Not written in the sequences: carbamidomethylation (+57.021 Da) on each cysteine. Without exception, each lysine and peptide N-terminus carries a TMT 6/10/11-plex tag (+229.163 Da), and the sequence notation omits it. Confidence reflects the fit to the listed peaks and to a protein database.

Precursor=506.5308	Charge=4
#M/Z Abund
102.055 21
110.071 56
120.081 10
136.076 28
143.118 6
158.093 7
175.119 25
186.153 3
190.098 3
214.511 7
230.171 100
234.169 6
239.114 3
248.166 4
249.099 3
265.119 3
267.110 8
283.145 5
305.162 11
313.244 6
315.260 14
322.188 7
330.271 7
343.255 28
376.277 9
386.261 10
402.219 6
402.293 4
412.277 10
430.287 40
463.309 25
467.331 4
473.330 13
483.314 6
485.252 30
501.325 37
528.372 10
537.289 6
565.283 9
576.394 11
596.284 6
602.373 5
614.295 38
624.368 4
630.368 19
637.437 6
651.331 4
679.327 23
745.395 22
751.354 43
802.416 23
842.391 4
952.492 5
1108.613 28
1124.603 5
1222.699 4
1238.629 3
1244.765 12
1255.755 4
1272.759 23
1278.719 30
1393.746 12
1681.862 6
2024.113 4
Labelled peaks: immonium E = 102.055, immonium H = 110.071, immonium F = 120.081, immonium Y = 136.076, y1-17 = 158.093, y1 = 175.119, tag ion = 230.171, int(HE-28) = 239.114, int(HE-18) = 249.099, int(HE) = 267.110, y2-17 = 305.162, a1 = 315.260, y2 = 322.188, b1 = 343.255, a2 = 402.293, b2-18 = 412.277, b2 = 430.287, a3 = 473.330, b3-18 = 483.314, y3 = 485.252, b3 = 501.325, int(GLK) = 528.372, y4-18 = 596.284, a4 = 602.373, y4 = 614.295, int(KHE) = 624.368, b4 = 630.368, b5 = 745.395, y5 = 751.354, b6 = 802.416, y6 = 1108.613, a8 = 1244.765, b8 = 1272.759, y8 = 1278.719, y9 = 1393.746
First choice: ISAEDGLKHEYFR [99%]
Mass error: +0.0 ppm
Share of listed intensity explained: 79%
Backbone bonds with an ion: 12 of 12
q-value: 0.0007

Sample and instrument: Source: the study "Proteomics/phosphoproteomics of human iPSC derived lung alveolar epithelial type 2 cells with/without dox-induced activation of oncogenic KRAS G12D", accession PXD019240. The biological material was derived from Homo sapiens. Protease for the digest: trypsin. For these measurements the instrument was Q Exactive HF-X. Fragments with a clear isotope pattern were recalculated as singly charged ions.